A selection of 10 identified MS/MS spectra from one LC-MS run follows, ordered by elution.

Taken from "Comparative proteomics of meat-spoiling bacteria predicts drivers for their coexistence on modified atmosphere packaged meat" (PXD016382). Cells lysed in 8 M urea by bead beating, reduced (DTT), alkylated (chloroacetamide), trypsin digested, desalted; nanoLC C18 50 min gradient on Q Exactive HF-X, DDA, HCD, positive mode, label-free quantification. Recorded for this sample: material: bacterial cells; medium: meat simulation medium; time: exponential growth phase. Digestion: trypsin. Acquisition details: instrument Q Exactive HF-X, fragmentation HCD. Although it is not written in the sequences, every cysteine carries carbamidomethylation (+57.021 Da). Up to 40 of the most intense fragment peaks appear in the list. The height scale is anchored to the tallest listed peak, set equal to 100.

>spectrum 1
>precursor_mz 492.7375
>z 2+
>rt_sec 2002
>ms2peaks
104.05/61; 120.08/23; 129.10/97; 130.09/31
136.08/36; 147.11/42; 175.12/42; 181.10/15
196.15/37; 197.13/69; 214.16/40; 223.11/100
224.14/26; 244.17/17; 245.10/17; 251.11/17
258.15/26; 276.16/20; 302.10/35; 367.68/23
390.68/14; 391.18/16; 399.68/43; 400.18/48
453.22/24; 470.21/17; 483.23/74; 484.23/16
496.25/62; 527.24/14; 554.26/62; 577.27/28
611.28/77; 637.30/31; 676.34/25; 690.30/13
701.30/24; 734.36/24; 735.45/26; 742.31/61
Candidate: QLMDGYEK via the M+1 peak
Posterior probability: 99%
Elemental formula: C42H66N10O15S; Share of listed intensity explained: 47%; Backbone bonds with an ion: 5 of 7; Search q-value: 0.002; Order taken from the database: Q1-L2, G5-Y6
Fragment assignments: y1-18 129.10, y5 611.28, prec-18^2+ 483.23, y4 496.25, imm. M 104.05, y6 742.31, y1 147.11, a2 214.16, imm. Y 136.08, y1-17 130.09, y2-18 258.15, b2-18 224.14, y2 276.16, b4-18 470.21, b5-18 527.24, b6-18 690.30

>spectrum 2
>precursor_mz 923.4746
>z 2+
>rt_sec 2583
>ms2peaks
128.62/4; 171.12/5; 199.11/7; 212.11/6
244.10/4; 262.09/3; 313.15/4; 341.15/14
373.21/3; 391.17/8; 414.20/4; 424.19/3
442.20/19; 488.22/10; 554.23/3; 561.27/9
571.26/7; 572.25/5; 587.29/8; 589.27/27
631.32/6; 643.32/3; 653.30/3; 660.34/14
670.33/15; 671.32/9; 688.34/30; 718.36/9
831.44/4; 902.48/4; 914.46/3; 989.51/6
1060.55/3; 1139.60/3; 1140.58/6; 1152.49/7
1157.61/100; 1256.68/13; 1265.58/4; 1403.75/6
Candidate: TPNEFVPASALSGGNQQK via the M+1 peak
Posterior probability: 99%
Elemental formula: C79H125N23O28; Share of listed intensity explained: 89%; Backbone bonds with an ion: 11 of 17; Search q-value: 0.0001; Order taken from the database: T1-P2, G13-K18
Fragment assignments: y12 1157.61, b6 688.34, b5 589.27, b4 442.20, b6-18 670.33, a6 660.34, PNE internal 341.15, y13 1256.68, PNEF internal 488.22, a5 561.27, y7 718.36, NEF internal 391.17, PNEFV internal 587.29, b5-18 571.26, b2 199.11, y12-17 1140.58, y6 631.32, y10 989.51, y14 1403.75, PN internal 212.11, a2 171.12, NE internal 244.10, y9 902.48, y8 831.44, b3 313.15, a4 414.20, y11 1060.55, prec-17^2+ 914.46, y12-18 1139.60, b4-18 424.19

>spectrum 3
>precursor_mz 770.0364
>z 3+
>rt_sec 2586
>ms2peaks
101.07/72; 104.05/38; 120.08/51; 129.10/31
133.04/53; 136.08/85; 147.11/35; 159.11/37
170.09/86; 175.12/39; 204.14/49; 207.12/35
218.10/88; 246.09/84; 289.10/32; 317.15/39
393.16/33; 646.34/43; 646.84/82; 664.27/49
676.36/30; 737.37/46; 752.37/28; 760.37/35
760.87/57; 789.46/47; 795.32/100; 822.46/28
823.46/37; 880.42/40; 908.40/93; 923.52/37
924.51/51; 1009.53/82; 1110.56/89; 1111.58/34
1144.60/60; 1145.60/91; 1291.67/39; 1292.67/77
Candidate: RYDDNMLCQTGYTNAATLAK via the M+2 peak
Posterior probability: 90%
Elemental formula: C96H152N28O34S2; Share of listed intensity explained: 32%; Backbone bonds with an ion: 6 of 19; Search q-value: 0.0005; Order taken from the database: R1-N5, C8-T10, G11-Y12, T13-A19
Fragment assignments: b6 795.32, b7 908.40, imm. Y 136.08, y10 1009.53, imm. Q 101.07, imm. C(cam) 133.04, b5 664.27, y8 789.46, imm. M 104.05, y1 147.11, y1-18 129.10

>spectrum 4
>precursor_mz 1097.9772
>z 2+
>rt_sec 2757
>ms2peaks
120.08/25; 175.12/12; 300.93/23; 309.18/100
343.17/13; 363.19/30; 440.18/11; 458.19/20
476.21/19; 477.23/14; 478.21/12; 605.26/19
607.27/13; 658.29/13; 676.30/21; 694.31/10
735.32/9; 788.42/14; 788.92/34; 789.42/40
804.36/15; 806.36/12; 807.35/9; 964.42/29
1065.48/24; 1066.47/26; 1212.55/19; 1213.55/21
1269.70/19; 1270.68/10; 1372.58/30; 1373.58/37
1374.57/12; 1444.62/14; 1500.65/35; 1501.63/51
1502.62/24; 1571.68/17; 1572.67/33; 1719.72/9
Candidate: TGTTDFAGACFTGTAEENGMR via the M+1 peak
Posterior probability: 90%
Other candidates: TGTTDFAGACFTGTAEEN(deam)GMR (confidence 5%)
Elemental formula: C89H136N26O35S2; Share of listed intensity explained: 49%; Backbone bonds with an ion: 12 of 20; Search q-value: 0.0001; Order taken from the database: T1-D5, G8-A9, G13-T14, G19-M20
Fragment assignments for the first candidate: y12 isotope 1373.58, y14 1500.65, y15 isotope 1572.67, y3 363.19, y12 1372.58, y9 964.42, imm. F 120.08, y10 1065.48, b7-18 676.30, b5-18 458.19, y11 1212.55, b6-18 605.26, b5 476.21, y15 1571.68, b9-18 804.36, y4 477.23, b4-18 343.17, y1 175.12, y7 806.36, b7 694.31, y6 735.32

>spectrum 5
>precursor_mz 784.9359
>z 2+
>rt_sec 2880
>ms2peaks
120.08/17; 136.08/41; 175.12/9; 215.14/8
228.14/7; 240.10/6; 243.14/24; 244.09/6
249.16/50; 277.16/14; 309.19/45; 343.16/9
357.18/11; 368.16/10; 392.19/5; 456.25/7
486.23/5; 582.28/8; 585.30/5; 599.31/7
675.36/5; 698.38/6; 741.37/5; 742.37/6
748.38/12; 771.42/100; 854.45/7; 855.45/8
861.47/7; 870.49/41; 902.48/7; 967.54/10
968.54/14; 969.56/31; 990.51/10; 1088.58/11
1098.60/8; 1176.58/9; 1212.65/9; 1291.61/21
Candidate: LELNEVVPSQVNAR via the M+1 peak
Posterior probability: 99%
Elemental formula: C67H114N20O23; Share of listed intensity explained: 48%; Backbone bonds with an ion: 7 of 13; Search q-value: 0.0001; Order taken from the database: L1-E2, P8-A13
Fragment assignments: y7 771.42, y8 870.49, y9 969.56, b2 243.14, ELN internal 357.18, NEV internal 343.16, y1 175.12, y11 1212.65, b5-17 582.28, y10 1098.60, a2 215.14, b5 599.31, LN internal 228.14, LNEV internal 456.25, b6 698.38, NE internal 244.09, ELNE internal 486.23

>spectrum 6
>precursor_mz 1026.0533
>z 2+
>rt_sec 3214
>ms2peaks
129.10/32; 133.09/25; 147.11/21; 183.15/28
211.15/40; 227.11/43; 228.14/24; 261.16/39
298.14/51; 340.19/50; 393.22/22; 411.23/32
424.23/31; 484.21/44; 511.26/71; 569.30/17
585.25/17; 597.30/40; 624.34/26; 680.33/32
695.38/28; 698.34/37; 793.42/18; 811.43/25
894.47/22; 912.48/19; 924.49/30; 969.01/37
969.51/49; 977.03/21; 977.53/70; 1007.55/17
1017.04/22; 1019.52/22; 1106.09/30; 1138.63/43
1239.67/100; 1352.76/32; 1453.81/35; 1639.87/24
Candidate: LPEAGETITITTQALSYNK via the M+1 peak
Posterior probability: 99%
Elemental formula: C90H148N22O32; Share of listed intensity explained: 85%; Backbone bonds with an ion: 15 of 18; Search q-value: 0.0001; Order taken from the database: G5-E6, I10-T11, T12-Q13
Fragment assignments: y11 1239.67, y4 511.26, PEA internal 298.14, b3 340.19, y18^2+ isotope 969.51, PEAGE internal 484.21, y10 1138.63, PE internal 227.11, b6 597.30, b2 211.15, y2 261.16, b7 698.34, y18^2+ 969.01, y13 1453.81, b7-18 680.33, y12 1352.76, b4 411.23, y1-18 129.10, y3 424.23, y8 924.49, y6 695.38, a2 183.15, y5 624.34, b8 811.43, y15 1639.87, b9-18 894.47, b4-18 393.22, prec-17^2+ 1017.04, y1 147.11, b9 912.48, b8-18 793.42, b10-18 1007.55, a6 569.30

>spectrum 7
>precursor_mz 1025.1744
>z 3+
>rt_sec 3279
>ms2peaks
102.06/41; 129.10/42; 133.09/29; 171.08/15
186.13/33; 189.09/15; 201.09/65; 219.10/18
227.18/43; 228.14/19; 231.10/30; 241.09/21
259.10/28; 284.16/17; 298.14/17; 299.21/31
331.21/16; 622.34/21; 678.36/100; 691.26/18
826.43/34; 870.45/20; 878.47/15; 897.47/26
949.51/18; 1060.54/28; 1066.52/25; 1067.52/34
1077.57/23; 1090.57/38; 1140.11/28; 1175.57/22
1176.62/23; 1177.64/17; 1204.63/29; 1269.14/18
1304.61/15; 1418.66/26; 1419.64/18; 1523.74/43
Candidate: STIETIEISHKELEEPLTEVEEESTEA via the M+1 peak
Posterior probability: 90%
Elemental formula: C130H210N30O55; Share of listed intensity explained: 27%; Backbone bonds with an ion: 7 of 26; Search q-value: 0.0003; Order taken from the database: S1-T2, I3-E15, P16-E19, E23-T25, E26-A27
Fragment assignments: y2-18 201.09, imm. E 102.06, b19^2+ 1090.57, b21^2+ 1204.63, b20^2+ 1140.11, b15^2+ 870.45, b22^2+ 1269.14, y2 219.10, b3-18 284.16, b2 189.09, b2-18 171.08

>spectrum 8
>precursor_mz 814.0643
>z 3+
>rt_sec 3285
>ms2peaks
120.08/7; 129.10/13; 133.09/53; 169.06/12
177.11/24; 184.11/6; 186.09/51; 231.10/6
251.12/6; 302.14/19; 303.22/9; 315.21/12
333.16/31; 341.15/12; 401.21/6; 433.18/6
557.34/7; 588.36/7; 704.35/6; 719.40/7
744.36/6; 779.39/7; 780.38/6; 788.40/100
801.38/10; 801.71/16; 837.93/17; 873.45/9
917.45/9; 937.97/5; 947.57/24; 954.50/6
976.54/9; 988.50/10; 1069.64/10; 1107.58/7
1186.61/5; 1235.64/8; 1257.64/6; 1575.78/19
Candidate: GQFMTEAVPAGDGAMSAVMGLDRK via the M+1 peak
Posterior probability: 99%
Elemental formula: C102H167N29O34S3; Share of listed intensity explained: 65%; Backbone bonds with an ion: 14 of 23; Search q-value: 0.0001; Order taken from the database: G1-Q2, P9-A10, G11-D12, G13-A14, S16-V18, G20-D22, R23-K24
Fragment assignments: y16^2+ 788.40, b2 186.09, b3 333.16, y16 1575.78, TEA internal 302.14, y17^2+ 837.93, y1-18 129.10, b2-17 169.06, PAGD internal 341.15, y20^2+ 988.50, y9 976.54, y2 303.22, y18^2+ 873.45, y12 1235.64, y5 588.36, y6 719.40, imm. F 120.08, y16-18^2+ 779.39, y10 1107.58, TEAV internal 401.21, y14^2+ 704.35, MTEA internal 433.18, TE internal 231.10, y19^2+ 937.97

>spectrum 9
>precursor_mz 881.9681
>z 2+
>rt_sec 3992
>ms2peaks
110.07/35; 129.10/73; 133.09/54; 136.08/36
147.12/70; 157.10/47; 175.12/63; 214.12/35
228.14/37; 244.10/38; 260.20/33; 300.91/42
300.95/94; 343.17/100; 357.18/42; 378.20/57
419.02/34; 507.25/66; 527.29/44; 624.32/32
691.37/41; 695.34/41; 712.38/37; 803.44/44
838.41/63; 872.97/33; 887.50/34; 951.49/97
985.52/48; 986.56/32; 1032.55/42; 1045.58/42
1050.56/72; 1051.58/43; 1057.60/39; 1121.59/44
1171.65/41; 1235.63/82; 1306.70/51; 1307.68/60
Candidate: GGVELANAVLM(ox)AIESGSK via the M+1 peak
Posterior probability: 99%
Elemental formula: C74H128N20O27S; Share of listed intensity explained: 60%; Backbone bonds with an ion: 12 of 17; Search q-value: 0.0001; Order taken from the database: G1-V3, A12-I13, S15-S17
Fragment assignments: b4 343.17, y9 951.49, y12 1235.63, y1-18 129.10, y10 1050.56, y1 147.12, y5 507.25, y8 838.41, y4 378.20, y13 1306.70, GV internal 157.10, y11 1121.59, b6 527.29, y10-18 1032.55, y7 691.37, y12-64 1171.65, b8-17 695.34, y11-64 1057.60, b8 712.38, b3 214.12, y10-64 986.56, b7-17 624.32

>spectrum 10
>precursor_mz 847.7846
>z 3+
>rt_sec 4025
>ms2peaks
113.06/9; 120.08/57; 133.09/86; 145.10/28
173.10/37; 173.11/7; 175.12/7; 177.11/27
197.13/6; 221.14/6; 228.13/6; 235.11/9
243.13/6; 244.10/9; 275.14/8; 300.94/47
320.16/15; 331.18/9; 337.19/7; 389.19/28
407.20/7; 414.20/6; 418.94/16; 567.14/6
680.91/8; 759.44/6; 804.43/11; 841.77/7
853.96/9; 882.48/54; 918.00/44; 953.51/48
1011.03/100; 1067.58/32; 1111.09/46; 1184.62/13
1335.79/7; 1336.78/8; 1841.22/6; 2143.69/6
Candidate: TAFSIDAAGVNYLETTLEAELRR via the M+1 peak
Posterior probability: 90%
Elemental formula: C111H178N30O38; Share of listed intensity explained: 65%; Backbone bonds with an ion: 10 of 22; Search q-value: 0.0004; Order taken from the database: T1-A2, N11-R22
Fragment assignments: y18^2+ 1011.03, imm. F 120.08, y15^2+ 882.48, y17^2+ 953.51, y20^2+ 1111.09, y16^2+ 918.00, b2 173.10, y19^2+ 1067.58, a2 145.10, b4-18 389.19, b3 320.16, y21^2+ 1184.62, y13^2+ 804.43, y14^2+ 853.96, FS internal 235.11, b4 407.20, prec-17^3+ 841.77, y1 175.12